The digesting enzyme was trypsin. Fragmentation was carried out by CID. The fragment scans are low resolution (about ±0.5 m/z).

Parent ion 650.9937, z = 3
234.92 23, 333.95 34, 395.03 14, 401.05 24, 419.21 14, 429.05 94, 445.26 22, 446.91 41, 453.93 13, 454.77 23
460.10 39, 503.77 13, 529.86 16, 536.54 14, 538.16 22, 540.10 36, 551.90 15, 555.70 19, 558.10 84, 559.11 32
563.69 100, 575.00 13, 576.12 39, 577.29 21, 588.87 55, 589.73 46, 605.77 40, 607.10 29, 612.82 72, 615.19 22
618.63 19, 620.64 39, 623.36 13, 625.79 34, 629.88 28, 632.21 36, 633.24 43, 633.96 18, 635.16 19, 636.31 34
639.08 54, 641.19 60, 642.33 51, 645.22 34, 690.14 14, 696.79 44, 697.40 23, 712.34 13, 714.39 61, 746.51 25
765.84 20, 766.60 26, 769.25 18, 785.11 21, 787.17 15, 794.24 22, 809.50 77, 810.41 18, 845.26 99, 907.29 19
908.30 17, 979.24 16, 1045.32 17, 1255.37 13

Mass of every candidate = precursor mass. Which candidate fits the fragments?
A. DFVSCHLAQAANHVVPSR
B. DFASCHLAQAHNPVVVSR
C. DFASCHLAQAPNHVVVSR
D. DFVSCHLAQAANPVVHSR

Choose C, DFASCHLAQAPNHVVVSR. The b and y ion matches total 7 for A, 12 for B, 14 for C and 6 for D.

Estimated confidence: 99%
Labelled peaks:
a2	234.92
b3	333.95
y4	460.10
y15+++	540.10
y16+++	563.69
y17+++	612.82
precursor-H2O+++	645.22
b13++	696.79
y13++	714.39
b14++	746.51
y14++	765.84
y15++	809.50
b8 or b16++	845.26
y8	907.29
b12	1255.37